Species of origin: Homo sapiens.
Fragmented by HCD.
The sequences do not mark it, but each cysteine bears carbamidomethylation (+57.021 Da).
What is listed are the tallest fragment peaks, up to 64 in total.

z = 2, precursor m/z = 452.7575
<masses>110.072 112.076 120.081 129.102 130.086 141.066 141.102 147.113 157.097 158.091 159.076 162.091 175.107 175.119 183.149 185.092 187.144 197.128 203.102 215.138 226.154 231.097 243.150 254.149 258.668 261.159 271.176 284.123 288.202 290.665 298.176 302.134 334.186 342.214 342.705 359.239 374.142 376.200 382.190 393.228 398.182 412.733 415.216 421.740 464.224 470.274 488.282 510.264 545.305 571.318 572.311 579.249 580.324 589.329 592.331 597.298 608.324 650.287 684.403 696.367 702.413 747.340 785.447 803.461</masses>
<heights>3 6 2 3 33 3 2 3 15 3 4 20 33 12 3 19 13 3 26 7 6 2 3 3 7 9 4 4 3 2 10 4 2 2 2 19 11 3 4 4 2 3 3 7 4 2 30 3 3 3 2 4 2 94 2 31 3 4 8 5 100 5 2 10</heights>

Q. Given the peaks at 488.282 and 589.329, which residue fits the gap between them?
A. Subtraction gives 101.047, which matches the residue mass of threonine (T) (101.048).

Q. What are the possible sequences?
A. {"TTLTEALR": 0.99}

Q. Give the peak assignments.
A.
y1 175.119
y2 288.202
y3 359.239
y4 488.282
y5 589.329
y6 702.413
y7 803.461
b2 203.102
y1-NH3 158.091
y2-NH3 271.176
y3-NH3 342.214
y4-H2O 470.274
y5-H2O 571.318
y6-H2O 684.403
y6-H2O++ 342.705
y7-H2O 785.447
y7-H2O++ 393.228
b2-H2O 185.092
b3-H2O 298.176
a2 175.107
internal TL-CO 187.144
internal TL-H2O 197.128
internal TL 215.138
internal TE 231.097
internal TEA-H2O 284.123
internal TEA 302.134
internal LTEA 415.216